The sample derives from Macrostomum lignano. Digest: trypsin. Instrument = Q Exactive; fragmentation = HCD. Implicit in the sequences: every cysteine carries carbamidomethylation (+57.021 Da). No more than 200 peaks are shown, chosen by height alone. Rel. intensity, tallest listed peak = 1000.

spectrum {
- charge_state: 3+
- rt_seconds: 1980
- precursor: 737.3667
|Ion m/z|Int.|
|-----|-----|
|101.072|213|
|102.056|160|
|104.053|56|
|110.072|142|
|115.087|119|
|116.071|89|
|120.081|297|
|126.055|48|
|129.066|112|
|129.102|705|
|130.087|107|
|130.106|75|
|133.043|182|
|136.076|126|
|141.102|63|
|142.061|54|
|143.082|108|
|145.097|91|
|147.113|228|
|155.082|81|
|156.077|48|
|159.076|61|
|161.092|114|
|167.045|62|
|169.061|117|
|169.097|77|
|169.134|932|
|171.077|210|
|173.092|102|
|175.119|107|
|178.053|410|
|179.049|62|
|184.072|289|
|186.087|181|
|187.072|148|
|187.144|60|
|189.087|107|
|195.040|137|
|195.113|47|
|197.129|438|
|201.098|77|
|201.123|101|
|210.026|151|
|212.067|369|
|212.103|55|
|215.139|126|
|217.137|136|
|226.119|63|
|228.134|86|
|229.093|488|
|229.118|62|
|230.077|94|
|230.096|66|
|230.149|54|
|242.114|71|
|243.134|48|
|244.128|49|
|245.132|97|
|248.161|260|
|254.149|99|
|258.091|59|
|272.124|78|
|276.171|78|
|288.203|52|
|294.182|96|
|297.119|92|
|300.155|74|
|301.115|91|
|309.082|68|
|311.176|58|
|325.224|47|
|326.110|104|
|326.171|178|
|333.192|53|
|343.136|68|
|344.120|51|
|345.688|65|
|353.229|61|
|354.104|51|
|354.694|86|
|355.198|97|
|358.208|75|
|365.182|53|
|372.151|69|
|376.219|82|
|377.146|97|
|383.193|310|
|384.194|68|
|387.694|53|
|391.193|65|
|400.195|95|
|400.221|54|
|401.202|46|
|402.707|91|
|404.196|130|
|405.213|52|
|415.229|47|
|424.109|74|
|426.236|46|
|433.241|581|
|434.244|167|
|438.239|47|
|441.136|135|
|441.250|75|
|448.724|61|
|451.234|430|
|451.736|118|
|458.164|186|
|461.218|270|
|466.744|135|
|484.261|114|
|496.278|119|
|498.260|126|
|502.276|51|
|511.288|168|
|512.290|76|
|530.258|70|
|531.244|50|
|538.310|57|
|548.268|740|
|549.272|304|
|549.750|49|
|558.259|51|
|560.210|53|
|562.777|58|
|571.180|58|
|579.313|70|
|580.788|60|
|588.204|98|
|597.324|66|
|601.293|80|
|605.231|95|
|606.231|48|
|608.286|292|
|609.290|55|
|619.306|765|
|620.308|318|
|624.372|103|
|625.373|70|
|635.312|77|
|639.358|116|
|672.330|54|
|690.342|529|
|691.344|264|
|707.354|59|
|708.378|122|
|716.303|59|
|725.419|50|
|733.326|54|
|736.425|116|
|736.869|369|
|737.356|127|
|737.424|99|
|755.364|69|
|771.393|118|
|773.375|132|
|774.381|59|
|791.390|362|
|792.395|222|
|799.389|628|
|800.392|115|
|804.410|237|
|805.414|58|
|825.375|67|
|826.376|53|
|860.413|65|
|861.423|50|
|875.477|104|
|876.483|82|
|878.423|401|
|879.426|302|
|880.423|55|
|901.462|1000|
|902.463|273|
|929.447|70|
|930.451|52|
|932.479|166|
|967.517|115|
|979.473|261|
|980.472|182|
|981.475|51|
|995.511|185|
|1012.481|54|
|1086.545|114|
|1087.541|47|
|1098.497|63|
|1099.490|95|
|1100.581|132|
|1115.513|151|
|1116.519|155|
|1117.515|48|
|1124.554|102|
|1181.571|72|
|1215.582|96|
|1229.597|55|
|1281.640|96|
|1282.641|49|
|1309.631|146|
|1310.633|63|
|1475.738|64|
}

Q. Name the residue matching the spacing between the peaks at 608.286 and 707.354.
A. With a residue mass of 99.068, valine (V) matches the gap of 99.068.

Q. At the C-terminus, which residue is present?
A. Lysine, written K.

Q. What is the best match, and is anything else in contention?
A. RPVGQTCPVEGQPPVFGPCK
Estimated confidence: confident
Lower-ranked matches: none in contention

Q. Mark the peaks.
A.
immonium Q	101.072
immonium E	102.056
immonium F	120.081
y1-H2O	129.102
y1-NH3	130.087
y1-H2O isotope	130.106
immonium C(cam)	133.043
y1	147.113
internal PVG	254.149
internal PPV	294.182
b6-H2O^2+	311.176
internal PVE	326.171
b3	353.229
internal PVEG	383.193
internal PVEG isotope	384.194
b7-H2O^2+	391.193
b7^2+	400.195
y7^2+	402.707
y3	404.196
internal PPVF	441.250
b8^2+	448.724
y8^2+	451.234
y8^2+ isotope	451.736
y4	461.218
b9^2+	498.260
b5	538.310
b10^2+	562.777
y5	608.286
y5 isotope	609.290
b6	639.358
y6	707.354
a7	771.393
b7	799.389
b7 isotope	800.392
y7	804.410
y7 isotope	805.414
b8-H2O	878.423
b8-H2O isotope	879.426
b8-H2O 2nd isotope	880.423
y8	901.462
y8 isotope	902.463
a9	967.517
b9	995.511
y10	1086.545
y10 isotope	1087.541
b10	1124.554
b11	1181.571
y11	1215.582
a12	1281.640
a12 isotope	1282.641
b12	1309.631
b12 isotope	1310.633

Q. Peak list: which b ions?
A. b3, b5, b6, b7, b8, b9, b10, b11 and b12.